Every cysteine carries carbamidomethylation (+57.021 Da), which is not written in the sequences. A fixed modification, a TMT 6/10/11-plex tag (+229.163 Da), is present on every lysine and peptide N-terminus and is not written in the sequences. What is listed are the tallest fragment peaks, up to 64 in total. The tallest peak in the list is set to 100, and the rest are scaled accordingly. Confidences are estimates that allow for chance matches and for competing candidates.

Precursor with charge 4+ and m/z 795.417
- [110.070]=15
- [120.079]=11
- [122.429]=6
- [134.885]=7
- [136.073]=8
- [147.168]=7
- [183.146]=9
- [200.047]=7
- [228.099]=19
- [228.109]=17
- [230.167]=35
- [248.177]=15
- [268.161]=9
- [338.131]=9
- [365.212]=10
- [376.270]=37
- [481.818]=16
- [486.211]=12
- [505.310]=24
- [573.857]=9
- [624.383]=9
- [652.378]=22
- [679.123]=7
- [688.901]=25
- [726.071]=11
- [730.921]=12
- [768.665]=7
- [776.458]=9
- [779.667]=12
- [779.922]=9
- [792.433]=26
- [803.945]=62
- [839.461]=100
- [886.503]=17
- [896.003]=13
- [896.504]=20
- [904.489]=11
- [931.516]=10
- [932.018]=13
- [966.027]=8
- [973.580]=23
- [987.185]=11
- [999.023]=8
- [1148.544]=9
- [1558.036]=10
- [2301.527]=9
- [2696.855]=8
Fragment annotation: {"376.27": "y_1+ +K", "505.31": "y_2+ +E", "652.38": "y_3+ +F", "481.82": "b_4++", "573.86": "b_6++ +PS", "624.38": "b_7++ +T", "688.90": "b_8++ +E", "803.95": "b_10++ +TE", "839.46": "b_11++ +A", "896.00": "b_12++ +L", "931.52": "b_13++ +A", "792.43": "y_5-CH4SO+", "966.03": "b_14-H2O++", "120.08": "immonium F", "136.07": "immonium Y", "230.17": "tag ion", "896.50": "b_12++ isotope", "932.02": "b_13++ isotope"}
Assignment: IYKVPSTETEALASNLM[+15.9949]GM[+15.9949]FEK [0.90]
PTMs: oxidation on M17 and oxidation on M19
Chemical formula: C133[13C]12H235N28[15N]3O43S2
Calculated monoisotopic mass: 3177.6910 Da
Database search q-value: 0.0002
Neutral mass: 3177.639 Da
Stretches of unproven order: I1-V4, P5-S6, T9-E10, S14-M19

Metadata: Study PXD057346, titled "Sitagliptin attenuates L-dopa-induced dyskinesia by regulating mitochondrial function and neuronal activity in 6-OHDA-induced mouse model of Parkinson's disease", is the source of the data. Sampled organism(s): Mus musculus. The sample: run type: fraction series; material: striatum; mixed conditions: vehicle + L-dopa and sitagliptin + L-dopa; fraction: fraction 03. Proteins were digested with trypsin. Mass spectrometer Orbitrap Exploris 240, fragmentation HCD.